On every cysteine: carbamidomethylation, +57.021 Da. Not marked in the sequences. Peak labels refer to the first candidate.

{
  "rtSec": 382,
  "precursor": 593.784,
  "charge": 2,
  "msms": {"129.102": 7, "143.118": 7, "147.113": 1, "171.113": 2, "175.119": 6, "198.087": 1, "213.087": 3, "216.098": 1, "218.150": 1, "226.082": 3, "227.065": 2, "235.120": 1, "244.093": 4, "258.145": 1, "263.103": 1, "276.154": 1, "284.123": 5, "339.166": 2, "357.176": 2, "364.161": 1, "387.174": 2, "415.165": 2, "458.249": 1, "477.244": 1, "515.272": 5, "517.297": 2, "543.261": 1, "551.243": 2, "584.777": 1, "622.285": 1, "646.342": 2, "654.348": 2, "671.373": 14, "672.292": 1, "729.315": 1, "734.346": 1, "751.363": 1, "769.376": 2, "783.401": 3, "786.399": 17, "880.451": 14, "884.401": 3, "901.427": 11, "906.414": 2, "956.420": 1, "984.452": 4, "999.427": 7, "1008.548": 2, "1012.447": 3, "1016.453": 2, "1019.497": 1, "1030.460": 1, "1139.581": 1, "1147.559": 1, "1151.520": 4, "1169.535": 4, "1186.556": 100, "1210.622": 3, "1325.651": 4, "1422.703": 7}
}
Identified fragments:
- y1, 175.119
- y3, 458.249
- y4, 515.272
- y5, 671.373
- y6, 786.399
- y7, 901.427
- y8, 1016.453
- b2, 171.113
- b6, 672.292
- b7, 729.315
- b9, 1012.447
- y5-17, 654.348
- y6-17, 769.376
- y7-17, 884.401
- y8-17, 999.427
- a2, 143.118
- a3, 258.145
- a9, 984.452
- parent-18^2, 584.777
- parent, 1186.556
Best hit: GLDDDRGPWR
Probability: 0.99
Modified residues: none; Elemental formula: C50H75N17O17; Monoisotopic mass: 1185.5527 Da; Matched intensity: 65%; Bond coverage: 7 of 9; Order not shown by the fragments: G1-L2, P8-W9

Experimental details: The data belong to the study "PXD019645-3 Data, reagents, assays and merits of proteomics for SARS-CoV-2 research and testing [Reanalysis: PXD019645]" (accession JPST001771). The sample: material: cells. Digested with trypsin. Spectra were acquired on Orbitrap Fusion Lumos.